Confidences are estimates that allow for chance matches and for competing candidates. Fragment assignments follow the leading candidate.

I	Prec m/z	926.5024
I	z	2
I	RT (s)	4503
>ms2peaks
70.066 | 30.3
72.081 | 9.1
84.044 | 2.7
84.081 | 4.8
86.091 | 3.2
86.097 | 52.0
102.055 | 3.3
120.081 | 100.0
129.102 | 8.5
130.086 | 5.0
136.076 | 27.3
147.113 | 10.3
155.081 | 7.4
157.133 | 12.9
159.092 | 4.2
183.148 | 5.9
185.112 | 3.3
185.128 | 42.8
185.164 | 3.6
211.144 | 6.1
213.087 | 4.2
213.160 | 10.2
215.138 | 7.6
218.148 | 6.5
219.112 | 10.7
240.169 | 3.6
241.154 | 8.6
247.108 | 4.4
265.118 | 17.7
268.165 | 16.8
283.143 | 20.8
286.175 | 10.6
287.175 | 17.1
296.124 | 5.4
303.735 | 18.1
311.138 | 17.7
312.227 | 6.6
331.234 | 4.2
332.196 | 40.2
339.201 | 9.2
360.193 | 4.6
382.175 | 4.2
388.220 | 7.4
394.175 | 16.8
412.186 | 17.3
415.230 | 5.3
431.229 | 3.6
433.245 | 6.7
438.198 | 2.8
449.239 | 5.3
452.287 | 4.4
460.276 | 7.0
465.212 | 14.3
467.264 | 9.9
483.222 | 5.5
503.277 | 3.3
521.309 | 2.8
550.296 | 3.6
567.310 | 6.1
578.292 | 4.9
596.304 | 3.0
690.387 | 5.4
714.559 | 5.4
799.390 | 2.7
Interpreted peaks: 147.11 = y1 +K; 218.15 = y2 +A; 331.23 = y3 +L; 460.28 = y4 +E; 690.39 = y6 +MV; 185.13 = b2 +LA; 332.20 = b3 +F; 596.30 = b5 +YT; 129.10 = y1-H2O; 130.09 = y1-NH3; 578.29 = b5-H2O; 157.13 = a2; 155.08 = PG internal; 219.11 = AF internal; 247.11 = YT-H2O internal; 265.12 = YT internal; 268.17 = PGL internal; 283.14 = FY-CO internal; 311.14 = FY internal; 339.20 = PGLA internal; 382.18 = AFY internal; 394.18 = FYT-H2O internal; 412.19 = FYT internal; 452.29 = PGLAL internal; 483.22 = AFYT internal; 567.31 = PGLALD internal; 70.07 = immonium P; 72.08 = immonium V; 84.04 = immonium E-H2O; 84.08 = immonium K-NH3; 86.10 = immonium L/I; 102.06 = immonium E; 120.08 = immonium F; 136.08 = immonium Y
Likeliest peptide: LAFYTPGLALDMVELAK
Assignment confidence: confident, 98%
Chemical formula: C87H138N18O24S; Mass error: +2.7 ppm; Explained intensity: 73%; Backbone bonds with an ion: 8 of 16; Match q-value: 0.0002; Residues whose order the peaks leave open: L1-A2, Y4-T5, P6-D11, M12-V13

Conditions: Derived from Fructobacillus tropaeoli. Conditions of this sample: strain: CRL 2034; material: cell-free extract; medium: MRSf; time: 24 h growth; extract: size-exclusion chromatography selenium peak fraction, trypsin digest. Digested with trypsin. The mass spectrometer used was Q Exactive HF, with HCD as the fragmentation method.